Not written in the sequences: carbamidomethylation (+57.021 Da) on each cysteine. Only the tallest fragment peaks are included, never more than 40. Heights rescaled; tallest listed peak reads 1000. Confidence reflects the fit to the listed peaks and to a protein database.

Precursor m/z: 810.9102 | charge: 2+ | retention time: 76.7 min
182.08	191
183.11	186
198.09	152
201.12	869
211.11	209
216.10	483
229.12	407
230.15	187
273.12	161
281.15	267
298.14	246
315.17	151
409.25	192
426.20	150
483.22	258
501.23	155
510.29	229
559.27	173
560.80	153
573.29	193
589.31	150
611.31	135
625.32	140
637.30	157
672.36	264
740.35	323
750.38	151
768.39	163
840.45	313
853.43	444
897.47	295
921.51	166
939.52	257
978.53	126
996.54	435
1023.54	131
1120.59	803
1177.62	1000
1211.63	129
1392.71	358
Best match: EVSQGPGLLN(deam)DTKVY
Conf.: 0.99
Mods: deamidation on N10; Formula: C71H113N17O26; Theoretical neutral mass: 1619.8043 Da; Error: +1.0 ppm; Share of listed intensity explained: 77%; Bonds covered: 11 of 14; Protein: Polymeric immunoglobulin receptor (PIGR, P01833); Protein positions: 126-140; Precursor neutral mass: 1619.806 Da; Stretches of unproven order: E1-V2, S3-Q4, G7-L8
Fragment annotation: 1177.62 [y11], 201.12 [a2], 1120.59 [y10], 216.10 [int. SQ], 853.43 [y7], 229.12 [b2], 1392.71 [y13], 740.35 [y6], 281.15 [y2], 483.22 [b5-H2O], 298.14 [b3-H2O], 510.29 [y4], 211.11 [b2-H2O], 409.25 [y3], 182.08 [y1], 230.15 [int. TK], 768.39 [b8], 273.12 [int. SQG], 637.30 [b7-H2O], 501.23 [b5], 560.80 [y10++], 198.09 [int. SQ-H2O], 315.17 [int. VSQ], 750.38 [b8-H2O], 589.31 [y11++], 426.20 [b4-H2O], 625.32 [y5], 611.31 [int. PGLLN(deam)D], 1023.54 [y9]

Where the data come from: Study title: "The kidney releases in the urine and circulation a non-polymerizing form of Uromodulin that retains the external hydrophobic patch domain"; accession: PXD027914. The sample comes from Homo sapiens. The proteins underwent chymotrypsin digestion. These are HCD spectra.